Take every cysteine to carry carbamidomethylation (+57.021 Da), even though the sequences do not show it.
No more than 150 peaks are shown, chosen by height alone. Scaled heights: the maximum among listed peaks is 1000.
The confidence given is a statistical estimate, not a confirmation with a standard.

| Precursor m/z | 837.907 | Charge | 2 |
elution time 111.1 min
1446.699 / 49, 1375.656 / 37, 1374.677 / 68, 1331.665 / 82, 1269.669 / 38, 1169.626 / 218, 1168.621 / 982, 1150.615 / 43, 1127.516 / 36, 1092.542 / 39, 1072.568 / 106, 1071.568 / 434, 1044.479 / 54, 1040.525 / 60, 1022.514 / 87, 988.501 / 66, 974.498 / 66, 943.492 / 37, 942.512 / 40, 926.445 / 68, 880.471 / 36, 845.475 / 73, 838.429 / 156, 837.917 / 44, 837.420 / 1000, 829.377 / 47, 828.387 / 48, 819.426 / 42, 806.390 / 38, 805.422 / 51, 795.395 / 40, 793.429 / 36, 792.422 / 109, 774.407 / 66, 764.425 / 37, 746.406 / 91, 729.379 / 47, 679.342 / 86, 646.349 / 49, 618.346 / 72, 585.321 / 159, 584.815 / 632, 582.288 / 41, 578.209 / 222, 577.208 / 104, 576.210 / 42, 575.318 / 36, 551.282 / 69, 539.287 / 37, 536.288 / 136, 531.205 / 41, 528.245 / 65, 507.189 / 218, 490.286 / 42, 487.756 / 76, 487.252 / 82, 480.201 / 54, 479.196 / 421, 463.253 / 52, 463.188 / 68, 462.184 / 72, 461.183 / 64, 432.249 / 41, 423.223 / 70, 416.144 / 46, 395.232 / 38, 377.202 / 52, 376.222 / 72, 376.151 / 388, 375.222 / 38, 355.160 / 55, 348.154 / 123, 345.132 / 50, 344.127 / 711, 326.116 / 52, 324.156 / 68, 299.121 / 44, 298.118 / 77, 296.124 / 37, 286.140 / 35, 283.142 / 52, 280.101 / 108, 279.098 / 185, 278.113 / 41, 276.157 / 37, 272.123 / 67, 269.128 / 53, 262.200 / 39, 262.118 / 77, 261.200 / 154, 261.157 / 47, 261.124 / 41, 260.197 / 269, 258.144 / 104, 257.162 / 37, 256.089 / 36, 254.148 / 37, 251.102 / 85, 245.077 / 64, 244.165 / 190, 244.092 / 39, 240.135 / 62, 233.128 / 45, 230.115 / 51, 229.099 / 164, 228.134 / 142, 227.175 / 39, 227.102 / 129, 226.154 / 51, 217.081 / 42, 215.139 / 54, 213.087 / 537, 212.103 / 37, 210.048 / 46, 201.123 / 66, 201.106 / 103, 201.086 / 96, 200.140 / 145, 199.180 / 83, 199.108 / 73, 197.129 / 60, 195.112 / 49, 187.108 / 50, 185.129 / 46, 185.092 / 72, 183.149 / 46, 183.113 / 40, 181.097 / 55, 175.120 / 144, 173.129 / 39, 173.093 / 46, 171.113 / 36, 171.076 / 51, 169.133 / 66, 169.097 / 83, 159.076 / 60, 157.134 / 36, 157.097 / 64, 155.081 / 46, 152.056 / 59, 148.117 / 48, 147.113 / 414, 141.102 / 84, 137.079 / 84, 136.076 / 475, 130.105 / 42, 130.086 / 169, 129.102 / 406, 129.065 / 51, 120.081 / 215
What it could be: {"MPDYPPEVQQLTEK": "99%"}
Formula: C74H115N17O25S | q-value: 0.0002 | Source protein: Glucosidase 2 subunit beta (CELE_ZK1307.8, G5EC87)
Peak annotations: 1168.621 is y10, 344.127 is b3, 584.815 is y10 2+, 213.087 is internal PD, 136.076 is imm(Y), 1071.568 is y9, 479.196 is a4, 147.113 is y1, 129.102 is y1-H2O, 376.151 is internal PDY, 507.189 is b4, 1169.626 is y10 isotope, 279.098 is internal DY, 130.086 is y1-NH3, 229.099 is b2, 585.321 is y10 2+ isotope, 200.140 is internal VQ-CO, 228.134 is internal VQ, 536.288 is y9 2+, 227.102 is internal PE, 1072.568 is y9 isotope, 258.144 is y2-H2O, 201.106 is a2, 746.406 is y6, 679.342 is internal PPEVQQ, 251.102 is internal DY-CO, 137.079 is imm(Y) isotope, 1331.665 is y11, 845.475 is y7, 199.108 is internal PE-CO, 185.092 is internal PD-CO, 618.346 is y5, 423.223 is internal PPEV, 551.282 is internal PPEVQ, 324.156 is internal PPE, 197.129 is internal LT-H2O, 480.201 is a4 isotope, 215.139 is internal LT, 377.202 is y3, 326.116 is b3-H2O, 345.132 is b3 isotope, 195.112 is internal PP, 1446.699 is y12, 148.117 is y1 isotope, 729.379 is y6-NH3, 233.128 is internal YP-CO, 1150.615 is y10-H2O, 490.286 is y4, 130.105 is y1-H2O isotope, 582.288 is internal PEVQQ, 261.124 is internal YP, 276.157 is y2

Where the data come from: Species listed for the study: Caenorhabditis elegans and Homo sapiens. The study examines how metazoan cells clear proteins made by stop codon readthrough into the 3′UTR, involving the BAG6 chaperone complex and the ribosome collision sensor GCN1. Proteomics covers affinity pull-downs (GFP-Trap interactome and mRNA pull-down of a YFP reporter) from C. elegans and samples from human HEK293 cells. Digestion enzyme: trypsin. The mass spectrometer used was Q Exactive HF, with HCD as the fragmentation method.